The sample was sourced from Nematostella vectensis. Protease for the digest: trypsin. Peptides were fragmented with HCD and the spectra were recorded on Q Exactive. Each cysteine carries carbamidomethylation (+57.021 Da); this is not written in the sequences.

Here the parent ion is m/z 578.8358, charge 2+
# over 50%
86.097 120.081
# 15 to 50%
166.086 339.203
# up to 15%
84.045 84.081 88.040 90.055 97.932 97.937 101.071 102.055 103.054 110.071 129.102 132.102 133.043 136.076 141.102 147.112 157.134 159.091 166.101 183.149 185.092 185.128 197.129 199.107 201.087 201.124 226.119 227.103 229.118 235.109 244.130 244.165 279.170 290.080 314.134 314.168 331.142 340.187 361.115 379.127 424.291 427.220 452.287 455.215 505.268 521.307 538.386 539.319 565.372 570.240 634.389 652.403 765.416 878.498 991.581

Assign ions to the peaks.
{"y1 +F": 166.086, "y2 +L": 279.170, "y4 +PE": 505.268, "b3 +IPQ": 339.203, "b4 +I": 452.287, "b5 +L": 565.372, "b6 +S": 652.403, "b8 +PE": 878.498, "b9 +L": 991.581, "b6-H2O": 634.389, "a2": 183.149, "a4": 424.291, "internal SP": 185.092, "internal PE-CO": 199.107, "internal LS": 201.124, "internal PQ": 226.119, "internal PE": 227.103, "internal SPE": 314.134, "internal PEL": 340.187, "internal LSPE": 427.220, "internal PQILS": 539.319, "immonium E-H2O": 84.045, "immonium L/I": 86.097, "immonium Q": 101.071, "immonium E": 102.055, "immonium F": 120.081}

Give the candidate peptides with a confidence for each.
#1 IPQILSPELF, probability 0.99

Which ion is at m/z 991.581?
What appears at m/z 991.581 is b9, namely the first 9 residues (IPQILSPEL), charge 1+.

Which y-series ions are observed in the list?
y1, y2 and y4.

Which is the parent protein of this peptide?
Calponin-homology (CH) domain-containing protein (NEMVEDRAFT_v1g240553, A7RTE6), residues 224 to 233.

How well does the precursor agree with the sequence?
The calculated m/z equals 578.8343; accordingly, the error equals +2.7 ppm.